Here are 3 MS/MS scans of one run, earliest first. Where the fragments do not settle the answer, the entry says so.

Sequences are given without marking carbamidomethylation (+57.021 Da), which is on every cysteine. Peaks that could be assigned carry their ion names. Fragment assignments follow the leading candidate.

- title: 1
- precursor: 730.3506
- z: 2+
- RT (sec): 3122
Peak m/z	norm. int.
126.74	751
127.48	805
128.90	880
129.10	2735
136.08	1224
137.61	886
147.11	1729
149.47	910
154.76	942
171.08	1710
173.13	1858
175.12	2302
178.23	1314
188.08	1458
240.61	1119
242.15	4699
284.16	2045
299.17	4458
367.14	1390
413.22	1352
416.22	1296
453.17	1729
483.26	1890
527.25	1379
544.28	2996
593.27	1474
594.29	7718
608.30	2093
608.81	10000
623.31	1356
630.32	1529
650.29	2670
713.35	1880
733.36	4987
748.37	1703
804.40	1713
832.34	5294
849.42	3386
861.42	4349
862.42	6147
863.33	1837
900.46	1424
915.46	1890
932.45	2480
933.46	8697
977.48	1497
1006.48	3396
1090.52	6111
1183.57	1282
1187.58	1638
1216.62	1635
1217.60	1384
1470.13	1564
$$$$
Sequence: unknown

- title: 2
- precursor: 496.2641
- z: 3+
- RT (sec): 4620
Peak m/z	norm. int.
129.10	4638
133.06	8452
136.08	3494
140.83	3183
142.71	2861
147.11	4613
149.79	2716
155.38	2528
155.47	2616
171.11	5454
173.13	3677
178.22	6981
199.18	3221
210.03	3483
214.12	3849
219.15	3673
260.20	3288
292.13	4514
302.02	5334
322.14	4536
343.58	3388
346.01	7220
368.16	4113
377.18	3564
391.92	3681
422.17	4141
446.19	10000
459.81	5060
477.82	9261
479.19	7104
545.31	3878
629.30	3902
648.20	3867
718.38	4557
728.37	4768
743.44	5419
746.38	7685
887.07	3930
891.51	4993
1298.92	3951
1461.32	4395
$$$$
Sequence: unassigned

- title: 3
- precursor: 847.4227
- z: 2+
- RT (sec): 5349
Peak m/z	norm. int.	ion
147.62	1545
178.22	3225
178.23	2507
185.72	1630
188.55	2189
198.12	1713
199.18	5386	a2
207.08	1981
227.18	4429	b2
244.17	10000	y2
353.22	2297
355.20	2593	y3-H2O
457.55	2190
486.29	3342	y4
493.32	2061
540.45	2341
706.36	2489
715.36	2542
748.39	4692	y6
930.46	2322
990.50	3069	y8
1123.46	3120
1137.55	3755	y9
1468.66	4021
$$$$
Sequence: LLDNTM(+15.99)EIFDIEPK (confidence 90%)

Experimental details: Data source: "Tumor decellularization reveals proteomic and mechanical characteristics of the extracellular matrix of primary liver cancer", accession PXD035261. The sample was obtained from Homo sapiens. Digestion of the proteins employed trypsin. MS2 spectra: HCD, acquired on Orbitrap Fusion Lumos.